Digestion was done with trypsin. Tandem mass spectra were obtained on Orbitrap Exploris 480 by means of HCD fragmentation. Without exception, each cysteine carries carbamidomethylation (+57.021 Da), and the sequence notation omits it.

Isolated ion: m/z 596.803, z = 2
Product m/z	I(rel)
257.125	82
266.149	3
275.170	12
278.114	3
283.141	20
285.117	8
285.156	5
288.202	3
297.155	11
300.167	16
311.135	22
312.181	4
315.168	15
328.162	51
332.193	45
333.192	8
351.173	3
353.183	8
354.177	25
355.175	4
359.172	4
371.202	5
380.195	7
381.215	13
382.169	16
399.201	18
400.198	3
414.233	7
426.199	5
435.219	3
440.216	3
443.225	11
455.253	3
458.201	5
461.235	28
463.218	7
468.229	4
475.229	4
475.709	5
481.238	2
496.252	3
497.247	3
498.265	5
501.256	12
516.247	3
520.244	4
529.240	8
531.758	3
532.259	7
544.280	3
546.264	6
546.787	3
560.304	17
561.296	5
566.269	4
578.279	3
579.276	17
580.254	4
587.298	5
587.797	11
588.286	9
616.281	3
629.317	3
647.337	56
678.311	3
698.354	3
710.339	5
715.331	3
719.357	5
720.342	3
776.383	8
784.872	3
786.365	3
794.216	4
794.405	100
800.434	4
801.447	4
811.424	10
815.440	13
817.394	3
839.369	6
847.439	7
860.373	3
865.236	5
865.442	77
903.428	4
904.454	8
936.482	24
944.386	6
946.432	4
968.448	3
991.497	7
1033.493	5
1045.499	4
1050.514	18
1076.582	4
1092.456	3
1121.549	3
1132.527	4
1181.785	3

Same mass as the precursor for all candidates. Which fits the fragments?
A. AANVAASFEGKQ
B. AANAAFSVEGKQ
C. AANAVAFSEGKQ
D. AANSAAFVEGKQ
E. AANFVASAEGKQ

B.

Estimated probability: 99%
Peak identities:
794.405 → y7
257.125 → b3
865.442 → y8
647.337 → y6
328.162 → b4
332.193 → y3
461.235 → y4
936.482 → y9
311.135 → b4-17
399.201 → b5
1050.514 → y10
560.304 → y5
382.169 → b5-17
300.167 → a4
315.168 → y3-17
275.170 → y2
443.225 → y4-18
587.797 → p-18^2+
588.286 → p-17^2+
529.240 → b6-17
463.218 → int(FSVE)
414.233 → int(VEGK)
847.439 → y8-18
546.264 → b6
371.202 → a5
1033.493 → y10-17
1121.549 → y11